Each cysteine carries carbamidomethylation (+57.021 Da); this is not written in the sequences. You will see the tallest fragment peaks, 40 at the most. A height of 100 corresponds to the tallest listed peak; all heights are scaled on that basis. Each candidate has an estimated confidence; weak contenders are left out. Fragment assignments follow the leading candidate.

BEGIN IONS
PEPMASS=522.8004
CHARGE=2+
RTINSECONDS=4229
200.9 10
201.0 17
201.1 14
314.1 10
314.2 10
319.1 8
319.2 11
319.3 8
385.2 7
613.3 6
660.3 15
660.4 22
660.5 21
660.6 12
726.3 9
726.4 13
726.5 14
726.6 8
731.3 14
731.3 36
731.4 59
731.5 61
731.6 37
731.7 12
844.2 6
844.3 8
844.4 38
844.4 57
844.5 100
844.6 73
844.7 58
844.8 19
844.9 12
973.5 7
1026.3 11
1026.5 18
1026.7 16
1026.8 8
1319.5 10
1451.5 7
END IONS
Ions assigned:
m/z 844.5: y8
m/z 731.5: y7
m/z 660.4: y6
m/z 201.0: b2
m/z 726.5: b7
m/z 319.2: y3
m/z 314.2: b3
m/z 385.2: b4
m/z 973.5: y9
m/z 613.3: b6
Likeliest peptide: AEIADLLATK
Confidence: very strong, 99%
Could also be: n/a
Modified residues: none | Elemental formula: C46H81N11O16 | Monoisotopic mass: 1043.5863 Da | From protein: Pyruvate kinase (pyk, A0AAE2JT26) | Observed mass: 1043.586 Da | Residues whose order the peaks leave open: D5-L6, A8-K10

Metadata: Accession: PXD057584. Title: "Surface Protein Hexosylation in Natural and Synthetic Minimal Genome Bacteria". Species listed for the study: Mycoplasmoides genitalium G37 and Mycoplasma mycoides subsp. capri str. GM12. The study tests whether the surface protein hexosylation system, which uses hexoses cleaved from exogenous oligosaccharides, is conserved in minimal-genome mycoplasmas, including the synthetic minimal bacterium JCVI-Syn3A. Membrane-enriched proteins were digested and analysed by LC-MS/MS to find hexosylated peptides and sites. Recorded for this sample: strain: JCVI-Syn3A; material: membrane-enriched cell fraction; genotype: synthetic minimal genome; medium: SP4 medium with 3 mg/mL maltose; time: stationary phase; extract: trypsin/Lys-C digest, C18 cleanup. Proteins were subjected to digestion with trypsin. Analysis was carried out on LTQ Orbitrap Velos Pro. Fragments were measured at unit resolution, so match them within 0.5 m/z.